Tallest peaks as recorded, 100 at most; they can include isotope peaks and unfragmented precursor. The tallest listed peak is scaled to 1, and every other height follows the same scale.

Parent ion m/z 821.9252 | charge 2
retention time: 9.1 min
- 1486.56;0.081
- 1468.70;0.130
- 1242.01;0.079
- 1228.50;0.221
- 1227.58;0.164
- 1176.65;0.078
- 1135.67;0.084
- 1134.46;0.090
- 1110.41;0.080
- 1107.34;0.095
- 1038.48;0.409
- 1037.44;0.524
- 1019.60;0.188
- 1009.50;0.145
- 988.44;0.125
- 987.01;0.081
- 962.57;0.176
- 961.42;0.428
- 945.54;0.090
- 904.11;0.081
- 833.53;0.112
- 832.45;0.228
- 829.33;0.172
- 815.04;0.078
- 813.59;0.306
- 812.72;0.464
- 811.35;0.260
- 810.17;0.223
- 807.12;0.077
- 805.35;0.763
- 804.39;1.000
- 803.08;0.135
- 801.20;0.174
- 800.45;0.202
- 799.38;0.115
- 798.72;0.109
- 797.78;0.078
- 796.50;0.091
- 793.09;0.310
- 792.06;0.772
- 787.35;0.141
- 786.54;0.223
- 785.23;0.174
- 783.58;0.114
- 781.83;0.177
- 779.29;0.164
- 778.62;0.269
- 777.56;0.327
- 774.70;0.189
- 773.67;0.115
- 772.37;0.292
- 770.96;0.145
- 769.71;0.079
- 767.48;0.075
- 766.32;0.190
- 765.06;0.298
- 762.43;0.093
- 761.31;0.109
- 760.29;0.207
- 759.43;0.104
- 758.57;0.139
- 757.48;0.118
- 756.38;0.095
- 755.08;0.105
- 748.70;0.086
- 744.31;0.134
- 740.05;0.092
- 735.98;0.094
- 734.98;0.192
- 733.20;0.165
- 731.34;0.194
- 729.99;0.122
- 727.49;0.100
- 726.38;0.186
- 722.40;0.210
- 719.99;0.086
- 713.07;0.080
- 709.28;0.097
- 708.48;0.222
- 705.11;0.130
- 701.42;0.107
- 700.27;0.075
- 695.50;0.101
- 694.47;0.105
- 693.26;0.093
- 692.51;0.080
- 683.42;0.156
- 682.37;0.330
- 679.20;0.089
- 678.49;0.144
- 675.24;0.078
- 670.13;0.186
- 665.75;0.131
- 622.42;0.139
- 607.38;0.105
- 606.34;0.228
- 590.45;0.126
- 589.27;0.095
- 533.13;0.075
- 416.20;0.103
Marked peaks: 416.20 = y3; 682.37 = y5; 811.35 = y6; 1037.44 = y8; 722.40 = y11++; 786.54 = y12++; 606.34 = b5; 832.45 = b7; 961.42 = b8; 1227.58 = b10; 1468.70 = b12; 1176.65 = y9-NH3; 777.56 = y12-H2O++; 589.27 = b5-NH3; 812.72 = precursor-H2O++; 607.38 = b5 isotope; 683.42 = y5 isotope; 833.53 = b7 isotope; 962.57 = b8 isotope; 1038.48 = y8 isotope
Sequence: AQHIRPEEHEQLR
Reliability: 0.99
Also possible: nothing close
Modifications: none
Chemical formula: C69H111N25O22
Theoretical neutral mass: 1641.8336 Da
Precursor mass error: +1.4 ppm
Backbone bonds with an ion: 7 of 12
Organism: Mus musculus
Residues whose order the peaks leave open: H3-R5, P6-E7, H9-E10, Q11-L12

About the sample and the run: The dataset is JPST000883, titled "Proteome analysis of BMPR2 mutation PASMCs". Sample organism: Mus musculus. Experimental condition: material: pulmonary artery smooth muscle cells; treatment: hypoxia. Proteins were cut into peptides with trypsin. The data come from Orbitrap Fusion ETD. Fragment m/z values are accurate only to about 0.5.